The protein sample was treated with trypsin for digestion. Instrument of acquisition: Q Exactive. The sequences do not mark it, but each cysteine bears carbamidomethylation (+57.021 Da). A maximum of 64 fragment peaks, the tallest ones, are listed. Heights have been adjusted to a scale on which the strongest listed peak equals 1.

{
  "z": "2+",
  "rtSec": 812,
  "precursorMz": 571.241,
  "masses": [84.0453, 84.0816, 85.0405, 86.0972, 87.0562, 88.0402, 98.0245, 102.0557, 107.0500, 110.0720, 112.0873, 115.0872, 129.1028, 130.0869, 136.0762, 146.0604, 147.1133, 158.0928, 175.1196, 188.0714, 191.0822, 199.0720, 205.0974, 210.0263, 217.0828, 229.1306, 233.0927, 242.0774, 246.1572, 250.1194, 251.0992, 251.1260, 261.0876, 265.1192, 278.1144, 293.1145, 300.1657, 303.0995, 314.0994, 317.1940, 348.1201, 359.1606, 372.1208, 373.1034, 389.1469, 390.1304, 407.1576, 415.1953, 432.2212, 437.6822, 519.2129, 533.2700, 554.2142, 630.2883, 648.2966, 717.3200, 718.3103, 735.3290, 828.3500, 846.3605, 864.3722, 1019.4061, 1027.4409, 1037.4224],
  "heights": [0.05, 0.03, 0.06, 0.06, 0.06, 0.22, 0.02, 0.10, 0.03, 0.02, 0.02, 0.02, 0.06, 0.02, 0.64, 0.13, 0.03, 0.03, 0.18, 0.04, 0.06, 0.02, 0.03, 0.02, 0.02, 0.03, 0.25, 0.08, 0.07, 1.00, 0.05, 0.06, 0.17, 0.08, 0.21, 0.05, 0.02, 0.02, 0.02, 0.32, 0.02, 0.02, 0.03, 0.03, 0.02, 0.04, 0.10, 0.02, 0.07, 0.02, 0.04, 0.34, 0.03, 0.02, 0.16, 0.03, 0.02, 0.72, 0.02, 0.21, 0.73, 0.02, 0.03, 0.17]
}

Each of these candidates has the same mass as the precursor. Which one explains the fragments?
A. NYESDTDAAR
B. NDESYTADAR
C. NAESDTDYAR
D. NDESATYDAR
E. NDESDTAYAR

Answer: A, NYESDTDAAR.

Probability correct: 99%
Marked peaks:
  175.12 y1
  246.16 y2
  317.19 y3
  432.22 y4
  533.27 y5
  648.30 y6
  735.33 y7
  864.37 y8
  1027.44 y9
  278.11 b2
  407.16 b3
  158.09 y1-NH3
  229.13 y2-NH3
  300.17 y3-NH3
  415.20 y4-NH3
  630.29 y6-H2O
  717.32 y7-H2O
  359.16 y7-H2O(2+)
  846.36 y8-H2O
  261.09 b2-NH3
  389.15 b3-H2O
  390.13 b3-NH3
  87.06 a1
  250.12 a2
  199.07 internal ES-H2O
  217.08 internal ES
  265.12 internal YE-CO
  293.11 internal YE
  84.05 imm. E-H2O
  88.04 imm. D
  102.06 imm. E
  112.09 imm. R-NH3
  136.08 imm. Y